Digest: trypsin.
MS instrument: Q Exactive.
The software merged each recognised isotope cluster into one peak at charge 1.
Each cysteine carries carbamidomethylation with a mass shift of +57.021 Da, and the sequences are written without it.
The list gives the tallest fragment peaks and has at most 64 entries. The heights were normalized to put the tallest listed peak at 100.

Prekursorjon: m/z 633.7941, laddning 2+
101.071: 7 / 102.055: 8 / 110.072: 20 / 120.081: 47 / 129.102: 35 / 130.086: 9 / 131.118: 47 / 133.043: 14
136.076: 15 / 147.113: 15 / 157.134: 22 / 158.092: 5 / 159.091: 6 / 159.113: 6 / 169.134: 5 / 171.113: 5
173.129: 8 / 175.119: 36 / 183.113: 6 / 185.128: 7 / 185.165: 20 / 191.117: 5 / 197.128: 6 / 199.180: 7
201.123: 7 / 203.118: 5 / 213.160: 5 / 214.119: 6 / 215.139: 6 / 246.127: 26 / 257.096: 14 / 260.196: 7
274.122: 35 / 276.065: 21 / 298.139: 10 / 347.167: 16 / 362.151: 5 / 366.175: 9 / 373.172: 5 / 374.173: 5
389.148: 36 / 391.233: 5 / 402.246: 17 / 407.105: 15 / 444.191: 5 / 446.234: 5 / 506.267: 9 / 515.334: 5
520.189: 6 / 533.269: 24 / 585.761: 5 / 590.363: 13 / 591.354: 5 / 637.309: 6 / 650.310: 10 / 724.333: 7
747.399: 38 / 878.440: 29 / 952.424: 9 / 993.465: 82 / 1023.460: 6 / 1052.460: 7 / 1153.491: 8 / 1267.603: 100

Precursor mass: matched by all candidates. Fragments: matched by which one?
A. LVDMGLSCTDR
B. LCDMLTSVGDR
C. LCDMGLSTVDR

Answer: B
Matched b and y fragment ions: 3 for A, 11 for B and 8 for C.

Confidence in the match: firm
Peak identities: 175.119 = y1 +R, 347.167 = y3 +GD, 446.234 = y4 +V, 533.269 = y5 +S, 747.399 = y7 +LT, 878.440 = y8 +M, 993.465 = y9 +D, 1153.491 = y10 +C, 274.122 = b2 +LC, 389.148 = b3 +D, 520.189 = b4 +M, 158.092 = y1-NH3, 246.127 = a2, 407.105 = internal-CDM, 133.043 = imm. C(cam)